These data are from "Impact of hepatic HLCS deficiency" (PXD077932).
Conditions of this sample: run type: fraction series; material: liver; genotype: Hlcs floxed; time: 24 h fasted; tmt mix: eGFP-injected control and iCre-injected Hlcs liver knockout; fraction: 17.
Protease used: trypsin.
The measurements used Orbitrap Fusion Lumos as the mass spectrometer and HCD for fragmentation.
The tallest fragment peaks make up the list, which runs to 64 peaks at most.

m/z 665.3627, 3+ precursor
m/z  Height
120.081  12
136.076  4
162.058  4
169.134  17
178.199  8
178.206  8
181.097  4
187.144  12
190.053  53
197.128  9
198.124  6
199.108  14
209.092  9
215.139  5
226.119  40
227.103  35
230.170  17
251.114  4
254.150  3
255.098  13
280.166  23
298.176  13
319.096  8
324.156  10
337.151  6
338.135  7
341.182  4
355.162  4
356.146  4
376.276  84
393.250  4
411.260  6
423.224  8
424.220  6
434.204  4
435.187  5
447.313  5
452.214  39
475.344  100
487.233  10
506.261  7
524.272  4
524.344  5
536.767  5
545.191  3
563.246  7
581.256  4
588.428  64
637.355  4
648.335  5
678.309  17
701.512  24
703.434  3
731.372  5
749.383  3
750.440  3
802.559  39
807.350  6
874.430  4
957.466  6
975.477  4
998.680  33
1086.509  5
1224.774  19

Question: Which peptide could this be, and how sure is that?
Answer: [Acetyl]-M[Oxidation]EPEPQPEPVTLLVK[TMT6plex]
Confidence: 99%

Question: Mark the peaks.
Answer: 475.344 is y2, 376.276 is y1, 588.428 is y3, 190.053 is b1, 226.119 is int PQ, 802.559 is y5, 452.214 is int PEPQ, 227.103 is int EP, 998.680 is y7, 701.512 is y4, 280.166 is int PVT-H2O, 1224.774 is y9, 169.134 is int PV-CO, 678.309 is int PEPQPE, 230.170 is whole tag, 199.108 is int EP-CO, 255.098 is b2-CH4SO, 298.176 is int PVT, 187.144 is int TL-CO, 324.156 is int PEP, 197.128 is int PV, 209.092 is int EP-H2O, 319.096 is b2, 423.224 is int PEPV, 338.135 is int EPE-H2O, 337.151 is int EPQ-H2O, 411.260 is int PVTL, 198.124 is int PQ-CO, 524.344 is int PVTLL, 215.139 is int TL, 648.335 is int PQPEPV, 162.058 is a1, 355.162 is int EPQ, 356.146 is int EPE, 637.355 is int PEPVTL, 524.272 is int PEPVT, 545.191 is b4

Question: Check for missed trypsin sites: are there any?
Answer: None were missed.